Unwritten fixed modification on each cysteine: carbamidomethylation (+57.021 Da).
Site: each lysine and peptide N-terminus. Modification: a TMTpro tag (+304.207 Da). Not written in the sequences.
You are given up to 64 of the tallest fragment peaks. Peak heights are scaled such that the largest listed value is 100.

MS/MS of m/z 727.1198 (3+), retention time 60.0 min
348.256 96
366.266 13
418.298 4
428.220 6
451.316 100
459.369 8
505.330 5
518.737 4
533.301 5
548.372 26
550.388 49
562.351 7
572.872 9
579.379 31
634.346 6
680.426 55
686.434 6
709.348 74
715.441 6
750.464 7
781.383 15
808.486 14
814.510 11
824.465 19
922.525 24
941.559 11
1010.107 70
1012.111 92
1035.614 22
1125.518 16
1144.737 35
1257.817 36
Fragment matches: 451.316 (y1); 505.330 (b2); 548.372 (a3); 562.351 (y2-NH3); 572.872 (b8^2+); 579.379 (y2); 680.426 (y3); 686.434 (b10^2+); 715.441 (b4-NH3); 750.464 (b11^2+); 808.486 (y4); 814.510 (b5-NH3); 922.525 (y5); 1035.614 (y6); 1144.737 (b8); 1257.817 (b9)
Best hit: SIARVLTVINQTQK
Estimated confidence: 0.99
Runners-up: none
Elemental formula: C84[13C]14H173N23[15N]4O27
Intensity explained: 45%
Bonds covered: 7 of 13
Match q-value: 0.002
Protein match: Large ribosomal subunit protein uL29 (RPL35, P42766)
Position in protein: 53-66
Residues whose order the peaks leave open: S1-I2, A3-V8

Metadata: Sample organism: Homo sapiens. Digestion of the proteins employed trypsin. MS/MS acquired on Q Exactive.